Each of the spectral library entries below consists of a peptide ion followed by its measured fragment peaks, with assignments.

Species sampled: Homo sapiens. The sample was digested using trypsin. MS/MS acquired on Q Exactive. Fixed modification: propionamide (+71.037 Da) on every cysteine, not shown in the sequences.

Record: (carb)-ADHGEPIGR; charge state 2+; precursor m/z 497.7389
70.066 | 10 (imm P) / 72.081 | 5 / 84.081 | 2
86.097 | 7 (imm L/I) / 87.056 | 3 (a1+) / 110.071 | 68 (imm H)
112.087 | 4 (imm R-NH3) / 115.050 | 9 (b1+) / 126.128 | 7
129.102 | 2 / 136.075 | 5 / 138.066 | 2
142.086 | 2 / 156.076 | 2 / 158.092 | 3 (y1-NH3+)
175.119 | 14 (y1+) / 183.149 | 2 / 185.165 | 3
195.088 | 5 (internal HG) / 213.159 | 4 / 215.113 | 3 (y2-NH3+)
225.098 | 6 (internal DH-CO) / 232.140 | 6 (y2+) / 236.066 | 3
253.092 | 10 (internal DH) / 255.170 | 11 / 283.165 | 4
296.135 | 3 / 306.120 | 7 (internal HGE-H2O) / 324.130 | 13 (internal HGE)
331.208 | 3 / 339.140 | 10 (a3+) / 350.109 | 2
367.136 | 8 (b3+) / 381.151 | 2 / 397.207 | 2 (internal GEPI)
424.156 | 4 (b4+) / 424.265 | 2 (y4-H2O+) / 425.249 | 3 (y4-NH3+)
439.155 | 2 (internal DHGE) / 442.276 | 60 (y4+) / 483.269 | 5
488.745 | 3 / 492.184 | 2 / 510.190 | 4
536.174 | 2 / 553.198 | 7 (b5+) / 571.320 | 10 (y5+)
597.308 | 2 / 628.340 | 71 (y6+) / 711.351 | 7
720.325 | 2 / 765.400 | 100 (y7+) / 845.389 | 12
862.415 | 7 (y8-H2O+) / 872.435 | 6 / 880.425 | 24 (y8+)
933.451 | 22 / 951.463 | 38 / 959.435 | 6
976.462 | 9 / 977.444 | 14 / 993.507 | 27
994.466 | 30 (p+)
Confidence: 90%

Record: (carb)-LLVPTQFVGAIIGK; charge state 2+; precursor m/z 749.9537
55.055 | 1 / 60.045 | 3 / 70.066 | 21 (imm P)
72.081 | 27 (imm V) / 84.045 | 4 (imm Q-NH3) / 84.081 | 4 (imm K-NH3)
86.097 | 86 (imm L/I) / 101.071 | 7 (imm Q) / 102.055 | 5
104.053 | 8 / 105.066 | 6 / 110.071 | 2
111.092 | 2 / 120.081 | 14 (imm F) / 129.102 | 15 (a1+)
130.086 | 4 (y1-NH3+) / 136.076 | 7 / 147.113 | 6 (y1+)
157.097 | 60 (b1+) / 159.092 | 11 / 171.112 | 6 (internal IG)
175.118 | 6 / 181.060 | 2 / 183.149 | 5
185.165 | 2 (internal LV-CO) / 199.107 | 5 (internal PT) / 199.180 | 1 (internal II-CO)
200.140 | 2 / 201.123 | 4 / 204.134 | 8 (y2+)
211.144 | 5 / 213.160 | 2 (internal LV) / 215.139 | 4
216.098 | 12 / 217.136 | 2 / 227.175 | 6 (internal II)
228.134 | 2 (internal VGA) / 229.118 | 2 / 230.112 | 2 (internal TQ)
233.166 | 1 / 242.149 | 2 (internal GAI) / 242.186 | 12 (a2+)
245.092 | 4 / 245.129 | 2 / 261.158 | 1
270.181 | 100 (b2+) / 309.154 | 4 (internal PTQ-H2O) / 312.178 | 3
315.165 | 5 / 317.219 | 5 (y3+) / 327.165 | 6 (internal PTQ)
341.253 | 2 (a3+) / 369.251 | 9 (b3+) / 414.234 | 2
474.234 | 6 (internal PTQF) / 558.361 | 8 (y6+) / 573.304 | 2 (internal PTQFV)
606.839 | 1 / 657.418 | 2 / 694.342 | 1
701.358 | 2 / 722.725 | 1 / 1130.652 | 8 (y11+)
1464.717 | 2
Confidence: 90%

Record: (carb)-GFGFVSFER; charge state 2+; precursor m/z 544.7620
56.050 | 12 / 60.045 | 2 (imm S) / 70.066 | 11
71.450 | 1 / 71.460 | 7 / 72.081 | 57 (imm V)
74.060 | 4 / 84.045 | 2 (imm E-H2O) / 84.081 | 5
86.060 | 3 / 86.097 | 50 / 89.060 | 2
101.034 | 1 (b1+) / 101.107 | 1 / 102.055 | 5 (imm E)
110.071 | 4 / 112.086 | 2 (imm R-NH3) / 115.087 | 1
116.071 | 1 / 120.081 | 100 (imm F) / 129.102 | 10
130.086 | 5 / 136.075 | 5 / 143.117 | 1
153.077 | 2 / 157.097 | 2 / 159.076 | 5
159.091 | 2 / 171.148 | 1 / 173.127 | 2
175.119 | 14 (y1+) / 177.102 | 10 (internal FG-CO) / 181.072 | 2
201.123 | 4 / 205.097 | 12 (internal FG) / 215.138 | 2
219.113 | 1 / 226.117 | 2 / 230.112 | 4
248.102 | 20 (b2+) / 262.118 | 3 / 269.124 | 1
292.141 | 1 / 305.124 | 30 (b3+) / 352.163 | 2 (internal FGF)
367.151 | 1 / 379.653 | 1 / 380.157 | 2
438.762 | 1 / 439.207 | 2 / 451.228 | 2 (y3+)
452.189 | 2 (b4+) / 464.199 | 2 / 492.233 | 2
538.260 | 31 (y4+) / 541.108 | 2 / 601.398 | 3
611.265 | 4 / 637.331 | 24 (y5+) / 735.301 | 3
784.396 | 3 (y6+) / 808.085 | 2 / 841.415 | 8 (y7+)
Confidence: 90%